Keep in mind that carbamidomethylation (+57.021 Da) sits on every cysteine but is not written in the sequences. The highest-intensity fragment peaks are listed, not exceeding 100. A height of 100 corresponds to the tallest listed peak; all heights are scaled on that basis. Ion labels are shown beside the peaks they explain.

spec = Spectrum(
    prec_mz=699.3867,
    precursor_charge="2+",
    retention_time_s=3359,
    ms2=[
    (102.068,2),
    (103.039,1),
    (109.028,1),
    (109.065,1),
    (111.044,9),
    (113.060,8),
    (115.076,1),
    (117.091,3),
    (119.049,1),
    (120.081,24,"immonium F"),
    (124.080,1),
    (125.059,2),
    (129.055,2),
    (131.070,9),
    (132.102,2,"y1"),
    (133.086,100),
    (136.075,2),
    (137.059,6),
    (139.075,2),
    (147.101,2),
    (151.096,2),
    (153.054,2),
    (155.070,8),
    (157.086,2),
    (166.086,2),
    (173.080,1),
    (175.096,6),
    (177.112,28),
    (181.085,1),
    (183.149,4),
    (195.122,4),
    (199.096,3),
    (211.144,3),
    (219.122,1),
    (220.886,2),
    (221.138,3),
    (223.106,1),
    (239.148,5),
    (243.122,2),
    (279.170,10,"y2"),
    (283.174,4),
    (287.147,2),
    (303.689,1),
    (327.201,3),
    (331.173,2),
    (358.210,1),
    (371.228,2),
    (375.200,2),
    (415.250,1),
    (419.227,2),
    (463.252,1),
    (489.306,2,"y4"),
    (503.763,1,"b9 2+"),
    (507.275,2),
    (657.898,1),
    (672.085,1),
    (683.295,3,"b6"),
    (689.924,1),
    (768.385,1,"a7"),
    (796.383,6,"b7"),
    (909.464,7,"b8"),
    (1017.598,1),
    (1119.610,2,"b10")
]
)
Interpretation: DSTIEHLLPIFL (75%)
Precursor neutral mass: 1396.759 Da

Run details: The analysed material came from Arabidopsis thaliana. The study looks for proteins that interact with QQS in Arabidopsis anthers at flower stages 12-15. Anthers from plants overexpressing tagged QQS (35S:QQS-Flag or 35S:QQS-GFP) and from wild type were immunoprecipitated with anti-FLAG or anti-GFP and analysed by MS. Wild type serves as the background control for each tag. Experimental condition: material: anthers; time: flower stage 12-15; genotype: QQS overexpression (35S:QQS-Flag); extract: anti-FLAG immunoprecipitation. The digestion used trypsin. Acquisition details: instrument LTQ, fragmentation HCD.